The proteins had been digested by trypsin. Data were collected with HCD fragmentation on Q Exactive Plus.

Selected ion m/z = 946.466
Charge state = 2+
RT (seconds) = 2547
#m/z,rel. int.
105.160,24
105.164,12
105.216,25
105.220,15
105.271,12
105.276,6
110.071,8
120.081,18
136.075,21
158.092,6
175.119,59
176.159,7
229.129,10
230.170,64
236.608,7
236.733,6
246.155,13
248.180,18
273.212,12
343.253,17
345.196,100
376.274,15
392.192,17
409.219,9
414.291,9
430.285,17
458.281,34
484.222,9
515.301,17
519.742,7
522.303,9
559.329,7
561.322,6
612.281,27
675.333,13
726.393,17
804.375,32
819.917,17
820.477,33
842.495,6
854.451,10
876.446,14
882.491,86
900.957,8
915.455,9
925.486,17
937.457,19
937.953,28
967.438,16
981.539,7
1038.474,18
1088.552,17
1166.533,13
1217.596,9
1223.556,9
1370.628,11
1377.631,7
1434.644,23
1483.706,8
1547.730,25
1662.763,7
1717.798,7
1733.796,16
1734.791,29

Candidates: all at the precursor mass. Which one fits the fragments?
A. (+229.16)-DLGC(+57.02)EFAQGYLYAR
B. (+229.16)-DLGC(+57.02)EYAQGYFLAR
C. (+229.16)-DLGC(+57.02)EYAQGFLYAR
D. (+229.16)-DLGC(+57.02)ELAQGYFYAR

C fits best. Matched b and y ion counts: 17 for A, 20 for B, 24 for C and 15 for D.

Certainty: very strong
Marked peaks:
120.081  imm(F)
136.075  imm(Y)
158.092  y1-17
175.119  y1
229.129  y2-17
230.170  whole tag
246.155  y2
345.196  b1
392.192  y3-17
409.219  y3
430.285  a2
458.281  b2
515.301  b3
522.303  y4
675.333  b4
726.393  y6
804.375  b5
854.451  y7
925.486  y8
937.457  precursor-18^2+
937.953  precursor-17^2+
967.438  b6
1038.474  b7
1088.552  y9
1166.533  b8
1217.596  y10
1223.556  b9
1370.628  b10
1377.631  y11
1434.644  y12
1483.706  b11
1547.730  y13
1717.798  b13